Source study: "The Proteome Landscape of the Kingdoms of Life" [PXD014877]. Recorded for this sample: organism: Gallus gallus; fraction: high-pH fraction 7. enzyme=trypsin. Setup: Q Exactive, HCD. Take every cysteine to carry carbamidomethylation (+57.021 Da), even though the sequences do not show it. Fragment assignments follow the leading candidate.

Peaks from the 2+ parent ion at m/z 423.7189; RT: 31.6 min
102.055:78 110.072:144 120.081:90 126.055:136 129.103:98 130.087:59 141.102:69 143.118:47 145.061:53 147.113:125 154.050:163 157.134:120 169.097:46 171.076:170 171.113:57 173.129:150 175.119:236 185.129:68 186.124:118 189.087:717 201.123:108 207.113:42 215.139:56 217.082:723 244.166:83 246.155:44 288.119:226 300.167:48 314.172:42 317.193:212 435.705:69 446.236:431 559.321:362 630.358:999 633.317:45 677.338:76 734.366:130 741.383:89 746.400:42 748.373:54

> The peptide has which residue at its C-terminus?
That is arginine (R).

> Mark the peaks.
102.055 is immonium E, 157.134 is int. AL-CO, 175.119 is y1, 185.129 is int. AL, 189.087 is a2, 217.082 is b2, 246.155 is y2, 288.119 is b3, 300.167 is y3-NH3, 314.172 is int. EAL, 317.193 is y3, 446.236 is y4, 559.321 is y5, 630.358 is y6, 741.383 is y7-H2O

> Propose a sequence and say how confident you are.
SEALEAAR (99%)

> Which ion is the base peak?
m/z 630.358 = y6; the last 6 residues (ALEAAR), charge 1+.

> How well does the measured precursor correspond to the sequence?
Taking 423.7194 as the calculated m/z, the error equals -1.2 ppm.

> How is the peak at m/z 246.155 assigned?
That peak, m/z 246.155, is y2: the last 2 residues (AR), charge 1+.

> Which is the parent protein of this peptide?
Large ribosomal subunit protein uL16x (RPL10C, Q93W22, Arabidopsis thaliana), residues 62 to 69; the same sequence is also encoded elsewhere (other genes: 42).